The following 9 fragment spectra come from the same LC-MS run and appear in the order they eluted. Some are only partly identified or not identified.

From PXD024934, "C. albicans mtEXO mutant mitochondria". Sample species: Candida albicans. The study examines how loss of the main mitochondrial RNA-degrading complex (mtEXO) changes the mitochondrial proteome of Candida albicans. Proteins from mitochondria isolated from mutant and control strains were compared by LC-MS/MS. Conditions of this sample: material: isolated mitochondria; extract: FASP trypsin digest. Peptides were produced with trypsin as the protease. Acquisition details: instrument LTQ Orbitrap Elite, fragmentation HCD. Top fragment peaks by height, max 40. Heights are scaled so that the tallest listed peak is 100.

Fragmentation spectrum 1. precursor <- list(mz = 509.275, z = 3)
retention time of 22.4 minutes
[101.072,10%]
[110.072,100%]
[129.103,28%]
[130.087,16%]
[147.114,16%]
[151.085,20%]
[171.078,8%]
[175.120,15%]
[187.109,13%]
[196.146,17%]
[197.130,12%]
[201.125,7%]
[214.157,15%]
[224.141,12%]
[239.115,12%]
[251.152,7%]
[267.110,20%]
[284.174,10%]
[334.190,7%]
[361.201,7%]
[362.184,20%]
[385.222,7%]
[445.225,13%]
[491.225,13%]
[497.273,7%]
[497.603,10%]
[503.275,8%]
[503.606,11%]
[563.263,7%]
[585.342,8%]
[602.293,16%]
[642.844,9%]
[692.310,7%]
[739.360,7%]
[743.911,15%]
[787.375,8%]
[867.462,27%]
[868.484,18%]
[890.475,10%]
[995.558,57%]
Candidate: QLHEKPSVTVTHK plus a sodium ion in place of a proton (+21.982 Da), site not determined (90%)
From protein: homoisocitrate dehydrogenase (LYS12, Q5A9D9)
Location: 199-211
Precursor neutral mass: 1524.803 Da
Peak identities:
[101.072,10%] a1
[110.072,100%] Imm-H
[129.103,28%] y1-18
[130.087,16%] y1-17
[147.114,16%] y1
[151.085,20%] unassigned
[171.078,8%] unassigned
[175.120,15%] unassigned
[187.109,13%] SV internal
[196.146,17%] unassigned
[197.130,12%] unassigned
[201.125,7%] VT internal
[214.157,15%] a2
[224.141,12%] b2-18
[239.115,12%] TH internal
[251.152,7%] LH internal
[267.110,20%] unassigned
[284.174,10%] y2
[334.190,7%] y6-17^2+
[361.201,7%] b3-18
[362.184,20%] b3-17
[385.222,7%] y3
[445.225,13%] unassigned
[491.225,13%] unassigned
[497.273,7%] unassigned
[497.603,10%] unassigned
[503.275,8%] parent-18^3+
[503.606,11%] parent-17^3+
[563.263,7%] unassigned
[585.342,8%] y5
[602.293,16%] unassigned
[642.844,9%] y11^2+
[692.310,7%] unassigned
[739.360,7%] unassigned
[743.911,15%] unassigned
[787.375,8%] unassigned
[867.462,27%] unassigned
[868.484,18%] y8
[890.475,10%] unassigned
[995.558,57%] unassigned

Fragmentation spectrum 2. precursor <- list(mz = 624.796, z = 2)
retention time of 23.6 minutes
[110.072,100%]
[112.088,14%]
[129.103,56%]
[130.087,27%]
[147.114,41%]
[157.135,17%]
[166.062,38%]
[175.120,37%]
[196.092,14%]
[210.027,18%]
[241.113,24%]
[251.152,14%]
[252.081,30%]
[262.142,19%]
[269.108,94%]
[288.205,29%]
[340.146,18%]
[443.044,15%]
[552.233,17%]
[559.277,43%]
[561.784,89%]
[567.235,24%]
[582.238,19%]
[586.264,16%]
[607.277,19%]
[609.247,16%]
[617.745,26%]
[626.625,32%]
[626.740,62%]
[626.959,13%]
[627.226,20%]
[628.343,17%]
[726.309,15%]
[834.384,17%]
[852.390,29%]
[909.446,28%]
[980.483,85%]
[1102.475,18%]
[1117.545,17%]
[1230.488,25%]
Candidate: MHANQLQAADK with a sodium ion in place of a proton (+21.982 Da) (unlocalised) (90%)
From protein: Mitochondrial 54S ribosomal protein YmL47 (CAALFM_C201030WA, A0A1D8PG94)
Location: 69-79
Precursor neutral mass: 1247.577 Da
Peak identities:
[110.072,100%] Imm-H
[112.088,14%] unassigned
[129.103,56%] y1-18
[130.087,27%] y1-17
[147.114,41%] y1
[157.135,17%] unassigned
[166.062,38%] unassigned
[175.120,37%] unassigned
[196.092,14%] unassigned
[210.027,18%] unassigned
[241.113,24%] a2
[251.152,14%] unassigned
[252.081,30%] unassigned
[262.142,19%] unassigned
[269.108,94%] b2
[288.205,29%] unassigned
[340.146,18%] b3
[443.044,15%] unassigned
[552.233,17%] unassigned
[559.277,43%] y10^2+
[561.784,89%] unassigned
[567.235,24%] unassigned
[582.238,19%] unassigned
[586.264,16%] unassigned
[607.277,19%] unassigned
[609.247,16%] unassigned
[617.745,26%] unassigned
[626.625,32%] unassigned
[626.740,62%] unassigned
[626.959,13%] unassigned
[627.226,20%] unassigned
[628.343,17%] unassigned
[726.309,15%] unassigned
[834.384,17%] unassigned
[852.390,29%] unassigned
[909.446,28%] y8
[980.483,85%] y9
[1102.475,18%] b10
[1117.545,17%] y10
[1230.488,25%] unassigned

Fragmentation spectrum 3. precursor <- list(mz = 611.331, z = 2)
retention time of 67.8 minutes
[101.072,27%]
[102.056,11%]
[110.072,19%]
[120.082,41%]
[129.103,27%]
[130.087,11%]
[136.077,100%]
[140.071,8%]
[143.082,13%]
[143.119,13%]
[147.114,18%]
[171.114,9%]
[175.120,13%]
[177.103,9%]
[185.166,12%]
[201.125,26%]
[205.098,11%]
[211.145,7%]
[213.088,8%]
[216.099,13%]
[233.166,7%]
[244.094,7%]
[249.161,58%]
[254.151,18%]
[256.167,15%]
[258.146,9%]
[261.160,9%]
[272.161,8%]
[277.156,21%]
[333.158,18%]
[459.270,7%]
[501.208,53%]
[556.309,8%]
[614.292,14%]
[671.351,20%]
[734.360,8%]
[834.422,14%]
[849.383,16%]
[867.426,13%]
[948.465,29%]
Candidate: AALVNFSEAATK (65%)
Precursor neutral mass: 1220.647 Da
Peak identities:
[101.072,27%] unassigned
[102.056,11%] Imm-E
[110.072,19%] unassigned
[120.082,41%] Imm-F
[129.103,27%] y1-18
[130.087,11%] y1-17
[136.077,100%] unassigned
[140.071,8%] unassigned
[143.082,13%] b2
[143.119,13%] unassigned
[147.114,18%] y1
[171.114,9%] unassigned
[175.120,13%] unassigned
[177.103,9%] unassigned
[185.166,12%] unassigned
[201.125,26%] unassigned
[205.098,11%] unassigned
[211.145,7%] unassigned
[213.088,8%] unassigned
[216.099,13%] unassigned
[233.166,7%] unassigned
[244.094,7%] unassigned
[249.161,58%] unassigned
[254.151,18%] unassigned
[256.167,15%] b3
[258.146,9%] unassigned
[261.160,9%] unassigned
[272.161,8%] unassigned
[277.156,21%] unassigned
[333.158,18%] unassigned
[459.270,7%] unassigned
[501.208,53%] unassigned
[556.309,8%] unassigned
[614.292,14%] unassigned
[671.351,20%] unassigned
[734.360,8%] unassigned
[834.422,14%] unassigned
[849.383,16%] unassigned
[867.426,13%] y8
[948.465,29%] y9-18

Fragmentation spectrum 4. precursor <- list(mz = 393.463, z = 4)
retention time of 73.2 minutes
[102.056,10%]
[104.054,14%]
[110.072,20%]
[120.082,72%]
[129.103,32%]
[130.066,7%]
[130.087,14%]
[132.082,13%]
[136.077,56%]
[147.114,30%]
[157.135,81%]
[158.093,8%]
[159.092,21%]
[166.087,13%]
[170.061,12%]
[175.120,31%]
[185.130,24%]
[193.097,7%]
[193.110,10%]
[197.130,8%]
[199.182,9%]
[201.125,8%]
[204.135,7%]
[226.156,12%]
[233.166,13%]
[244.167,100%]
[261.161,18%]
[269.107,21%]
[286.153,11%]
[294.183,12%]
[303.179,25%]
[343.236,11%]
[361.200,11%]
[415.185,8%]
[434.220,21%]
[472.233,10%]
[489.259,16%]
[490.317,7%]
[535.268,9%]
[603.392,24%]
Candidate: WKEHDLLLTMQR at M+1 (90%)
Calculated mass: 1568.8133 Da
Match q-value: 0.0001
From protein: Large ribosomal subunit protein mL38 (CAALFM_C203560CA, Q5AHD3)
Location: 158-169
Precursor neutral mass: 1569.823 Da (M+1 peak)
Peak identities:
[102.056,10%] Imm-E
[104.054,14%] Imm-M
[110.072,20%] Imm-H
[120.082,72%] unassigned
[129.103,32%] unassigned
[130.066,7%] unassigned
[130.087,14%] unassigned
[132.082,13%] unassigned
[136.077,56%] unassigned
[147.114,30%] unassigned
[157.135,81%] unassigned
[158.093,8%] b2^2+
[159.092,21%] Imm-W
[166.087,13%] unassigned
[170.061,12%] unassigned
[175.120,31%] y1
[185.130,24%] unassigned
[193.097,7%] unassigned
[193.110,10%] unassigned
[197.130,8%] unassigned
[199.182,9%] unassigned
[201.125,8%] unassigned
[204.135,7%] unassigned
[226.156,12%] unassigned
[233.166,13%] unassigned
[244.167,100%] unassigned
[261.161,18%] unassigned
[269.107,21%] unassigned
[286.153,11%] y2-17
[294.183,12%] unassigned
[303.179,25%] y2
[343.236,11%] unassigned
[361.200,11%] unassigned
[415.185,8%] unassigned
[434.220,21%] y3
[472.233,10%] unassigned
[489.259,16%] unassigned
[490.317,7%] unassigned
[535.268,9%] y4
[603.392,24%] unassigned

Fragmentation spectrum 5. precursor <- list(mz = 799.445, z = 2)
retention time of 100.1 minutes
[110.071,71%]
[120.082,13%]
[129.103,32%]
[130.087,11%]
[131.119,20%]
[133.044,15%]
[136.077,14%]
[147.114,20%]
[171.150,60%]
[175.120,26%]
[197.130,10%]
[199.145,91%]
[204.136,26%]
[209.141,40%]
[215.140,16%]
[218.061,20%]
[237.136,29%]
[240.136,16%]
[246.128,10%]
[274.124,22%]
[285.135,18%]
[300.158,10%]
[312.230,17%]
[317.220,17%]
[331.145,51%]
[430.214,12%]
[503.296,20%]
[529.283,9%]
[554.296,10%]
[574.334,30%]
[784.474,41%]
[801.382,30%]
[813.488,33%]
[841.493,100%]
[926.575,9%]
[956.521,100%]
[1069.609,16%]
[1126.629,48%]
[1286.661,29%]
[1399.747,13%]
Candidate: VVLC[Carbamidomethyl]GLN[Deamidated]GPIATNIR (99%)
Calculated mass: 1596.8658 Da
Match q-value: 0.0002
From protein: Eukaryotic translation initiation factor 5B (FUN12, Q5A782)
Location: 677-691
Precursor neutral mass: 1596.875 Da
Peak identities:
[110.071,71%] unassigned
[120.082,13%] unassigned
[129.103,32%] unassigned
[130.087,11%] unassigned
[131.119,20%] unassigned
[133.044,15%] Imm-C(cam)
[136.077,14%] unassigned
[147.114,20%] unassigned
[171.150,60%] a2
[175.120,26%] y1
[197.130,10%] unassigned
[199.145,91%] b2
[204.136,26%] unassigned
[209.141,40%] unassigned
[215.140,16%] unassigned
[218.061,20%] C[Carbamidomethyl]G internal
[237.136,29%] unassigned
[240.136,16%] unassigned
[246.128,10%] LC[Carbamidomethyl]-28 internal
[274.124,22%] LC[Carbamidomethyl] internal
[285.135,18%] unassigned
[300.158,10%] unassigned
[312.230,17%] b3
[317.220,17%] unassigned
[331.145,51%] LC[Carbamidomethyl]G internal
[430.214,12%] VLC[Carbamidomethyl]G internal
[503.296,20%] y4
[529.283,9%] b5
[554.296,10%] unassigned
[574.334,30%] y5
[784.474,41%] y7
[801.382,30%] unassigned
[813.488,33%] unassigned
[841.493,100%] y8
[926.575,9%] unassigned
[956.521,100%] y9
[1069.609,16%] y10
[1126.629,48%] y11
[1286.661,29%] y12
[1399.747,13%] y13

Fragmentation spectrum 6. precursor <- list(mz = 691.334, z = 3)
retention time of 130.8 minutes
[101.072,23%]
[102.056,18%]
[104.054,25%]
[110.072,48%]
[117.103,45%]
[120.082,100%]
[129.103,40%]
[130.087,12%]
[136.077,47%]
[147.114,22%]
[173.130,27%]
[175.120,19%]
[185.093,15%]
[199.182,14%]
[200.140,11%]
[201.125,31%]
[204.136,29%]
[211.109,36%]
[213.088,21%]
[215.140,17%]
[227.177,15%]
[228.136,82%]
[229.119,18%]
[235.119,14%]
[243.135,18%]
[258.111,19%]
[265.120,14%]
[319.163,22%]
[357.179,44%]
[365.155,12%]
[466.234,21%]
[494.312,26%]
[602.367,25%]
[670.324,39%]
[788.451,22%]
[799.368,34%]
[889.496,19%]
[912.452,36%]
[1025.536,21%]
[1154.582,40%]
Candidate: PDMFTHAFATQEMAPHLK (60%)
Precursor neutral mass: 2070.980 Da
Peak identities:
[101.072,23%] Imm-Q
[102.056,18%] Imm-E
[104.054,25%] Imm-M
[110.072,48%] Imm-H
[117.103,45%] unassigned
[120.082,100%] Imm-F
[129.103,40%] y1-18
[130.087,12%] y1-17
[136.077,47%] unassigned
[147.114,22%] y1
[173.130,27%] unassigned
[175.120,19%] unassigned
[185.093,15%] a2
[199.182,14%] unassigned
[200.140,11%] unassigned
[201.125,31%] unassigned
[204.136,29%] unassigned
[211.109,36%] unassigned
[213.088,21%] b2
[215.140,17%] unassigned
[227.177,15%] unassigned
[228.136,82%] unassigned
[229.119,18%] unassigned
[235.119,14%] unassigned
[243.135,18%] unassigned
[258.111,19%] unassigned
[265.120,14%] unassigned
[319.163,22%] unassigned
[357.179,44%] unassigned
[365.155,12%] b6^2+
[466.234,21%] unassigned
[494.312,26%] y4
[602.367,25%] unassigned
[670.324,39%] unassigned
[788.451,22%] unassigned
[799.368,34%] unassigned
[889.496,19%] unassigned
[912.452,36%] unassigned
[1025.536,21%] unassigned
[1154.582,40%] unassigned

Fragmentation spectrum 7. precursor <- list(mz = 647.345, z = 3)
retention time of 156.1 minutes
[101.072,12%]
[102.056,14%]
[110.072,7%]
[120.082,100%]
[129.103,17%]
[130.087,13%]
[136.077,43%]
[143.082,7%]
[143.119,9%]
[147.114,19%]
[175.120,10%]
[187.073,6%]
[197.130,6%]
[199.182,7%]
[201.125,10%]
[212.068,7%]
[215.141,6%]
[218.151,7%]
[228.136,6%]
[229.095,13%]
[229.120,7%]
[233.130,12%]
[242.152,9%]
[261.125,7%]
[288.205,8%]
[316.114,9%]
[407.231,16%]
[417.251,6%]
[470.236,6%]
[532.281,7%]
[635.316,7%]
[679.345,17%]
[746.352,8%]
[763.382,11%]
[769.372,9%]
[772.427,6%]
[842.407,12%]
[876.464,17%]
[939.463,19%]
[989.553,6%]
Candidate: NNLGSGIFFILQNNPYK at M+1 (90%)
Calculated mass: 1937.9999 Da
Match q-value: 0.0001
From protein: Medium-chain fatty acid-CoA ligase (FAA21, A0A1D8PJI7)
Location: 109-125
Precursor neutral mass: 1939.013 Da (M+1 peak)
Peak identities:
[101.072,12%] Imm-Q
[102.056,14%] unassigned
[110.072,7%] unassigned
[120.082,100%] Imm-F
[129.103,17%] y1-18
[130.087,13%] y1-17
[136.077,43%] Imm-Y
[143.082,7%] unassigned
[143.119,9%] unassigned
[147.114,19%] y1
[175.120,10%] unassigned
[187.073,6%] unassigned
[197.130,6%] unassigned
[199.182,7%] unassigned
[201.125,10%] unassigned
[212.068,7%] b2-17
[215.141,6%] unassigned
[218.151,7%] unassigned
[228.136,6%] NL internal
[229.095,13%] b2
[229.120,7%] unassigned
[233.130,12%] PY-28 internal
[242.152,9%] LQ internal
[261.125,7%] PY internal
[288.205,8%] unassigned
[316.114,9%] unassigned
[407.231,16%] y3
[417.251,6%] unassigned
[470.236,6%] LQNN internal
[532.281,7%] unassigned
[635.316,7%] y5
[679.345,17%] unassigned
[746.352,8%] y6-17
[763.382,11%] y6
[769.372,9%] unassigned
[772.427,6%] unassigned
[842.407,12%] unassigned
[876.464,17%] y7
[939.463,19%] unassigned
[989.553,6%] y8

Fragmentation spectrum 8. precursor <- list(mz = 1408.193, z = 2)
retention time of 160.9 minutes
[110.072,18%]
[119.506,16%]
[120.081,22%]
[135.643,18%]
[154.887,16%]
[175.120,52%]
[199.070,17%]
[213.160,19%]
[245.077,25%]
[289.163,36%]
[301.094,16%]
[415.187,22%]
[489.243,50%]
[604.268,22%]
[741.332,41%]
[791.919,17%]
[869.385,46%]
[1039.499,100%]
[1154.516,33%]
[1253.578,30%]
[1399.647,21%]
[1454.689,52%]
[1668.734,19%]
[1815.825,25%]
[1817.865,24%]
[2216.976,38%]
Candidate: LTIDEVAQEFNTSIVDGLGAHDAENR at M+1 (90%)
Calculated mass: 2813.3468 Da
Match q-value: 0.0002
From protein: P-type Na(+) transporter (ENA2, Q5ABA1)
Location: 44-69
Precursor neutral mass: 2814.371 Da (M+1 peak)
Peak identities:
[110.072,18%] Imm-H
[119.506,16%] unassigned
[120.081,22%] Imm-F
[135.643,18%] unassigned
[154.887,16%] unassigned
[175.120,52%] y1
[199.070,17%] unassigned
[213.160,19%] IV internal
[245.077,25%] DE internal
[289.163,36%] y2
[301.094,16%] unassigned
[415.187,22%] DEVA internal
[489.243,50%] y4
[604.268,22%] y5
[741.332,41%] y6
[791.919,17%] unassigned
[869.385,46%] y8
[1039.499,100%] y10
[1154.516,33%] y11
[1253.578,30%] y12
[1399.647,21%] unassigned
[1454.689,52%] unassigned
[1668.734,19%] unassigned
[1815.825,25%] unassigned
[1817.865,24%] unassigned
[2216.976,38%] unassigned

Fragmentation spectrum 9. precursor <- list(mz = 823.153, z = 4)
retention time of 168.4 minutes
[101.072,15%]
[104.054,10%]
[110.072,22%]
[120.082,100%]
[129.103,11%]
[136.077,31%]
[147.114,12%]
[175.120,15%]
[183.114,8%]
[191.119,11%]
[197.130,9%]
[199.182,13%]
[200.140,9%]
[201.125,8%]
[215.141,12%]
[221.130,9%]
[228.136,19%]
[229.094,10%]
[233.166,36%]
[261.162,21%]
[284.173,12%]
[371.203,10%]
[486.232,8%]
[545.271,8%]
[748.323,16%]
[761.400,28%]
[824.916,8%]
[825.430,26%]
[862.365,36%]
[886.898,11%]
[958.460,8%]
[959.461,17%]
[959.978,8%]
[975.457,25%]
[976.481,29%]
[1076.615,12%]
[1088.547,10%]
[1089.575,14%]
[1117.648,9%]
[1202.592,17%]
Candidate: LFNNNPQSMDHQVYTIALNLLNFDDSHK at M+1 (70%); or LFNN[Deamidated]NPQSMDHQVYTIALNLLNFDDSHK (5%)
Deamidation and a 13C precursor both add about 1 Da.
Precursor neutral mass: 3288.583 Da (M+1 peak)
Peak identities (top candidate):
[101.072,15%] Imm-Q
[104.054,10%] Imm-M
[110.072,22%] Imm-H
[120.082,100%] Imm-F
[129.103,11%] y1-18
[136.077,31%] Imm-Y
[147.114,12%] y1
[175.120,15%] unassigned
[183.114,8%] unassigned
[191.119,11%] unassigned
[197.130,9%] TI-18 internal
[199.182,13%] unassigned
[200.140,9%] QV-28 internal
[201.125,8%] unassigned
[215.141,12%] TI internal
[221.130,9%] unassigned
[228.136,19%] QV internal
[229.094,10%] NN internal
[233.166,36%] a2
[261.162,21%] b2
[284.173,12%] y2
[371.203,10%] y3
[486.232,8%] y4
[545.271,8%] unassigned
[748.323,16%] y6
[761.400,28%] unassigned
[824.916,8%] unassigned
[825.430,26%] unassigned
[862.365,36%] y7
[886.898,11%] b15-17^2+
[958.460,8%] unassigned
[959.461,17%] unassigned
[959.978,8%] unassigned
[975.457,25%] y8
[976.481,29%] unassigned
[1076.615,12%] unassigned
[1088.547,10%] y9
[1089.575,14%] unassigned
[1117.648,9%] unassigned
[1202.592,17%] y10